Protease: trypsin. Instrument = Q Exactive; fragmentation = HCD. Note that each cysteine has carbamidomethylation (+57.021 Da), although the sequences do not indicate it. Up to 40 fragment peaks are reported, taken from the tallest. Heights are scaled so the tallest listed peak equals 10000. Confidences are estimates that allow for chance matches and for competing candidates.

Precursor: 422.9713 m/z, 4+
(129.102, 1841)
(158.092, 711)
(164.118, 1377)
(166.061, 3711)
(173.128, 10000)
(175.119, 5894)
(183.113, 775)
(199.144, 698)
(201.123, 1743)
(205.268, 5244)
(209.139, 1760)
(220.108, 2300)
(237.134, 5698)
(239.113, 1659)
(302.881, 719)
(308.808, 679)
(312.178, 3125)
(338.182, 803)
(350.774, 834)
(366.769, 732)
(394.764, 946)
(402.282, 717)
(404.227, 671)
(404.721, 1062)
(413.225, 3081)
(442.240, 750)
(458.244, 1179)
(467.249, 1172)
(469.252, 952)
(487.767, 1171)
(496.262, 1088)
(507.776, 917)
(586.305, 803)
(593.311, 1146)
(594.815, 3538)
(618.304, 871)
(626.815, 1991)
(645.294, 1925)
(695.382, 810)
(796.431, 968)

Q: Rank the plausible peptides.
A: {"VHTVVDRPQPM(+15.99)THR": 0.99}

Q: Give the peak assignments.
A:
158.092: y1-NH3
175.119: y1
209.139: a2
237.134: b2
312.178: y2
338.182: b3
404.227: b7^2+
413.225: y3
496.262: y4-CH4SO
507.776: b9-H2O^2+
593.311: y5-CH4SO
594.815: y10-CH4SO^2+
618.304: y10-NH3^2+
626.815: y10^2+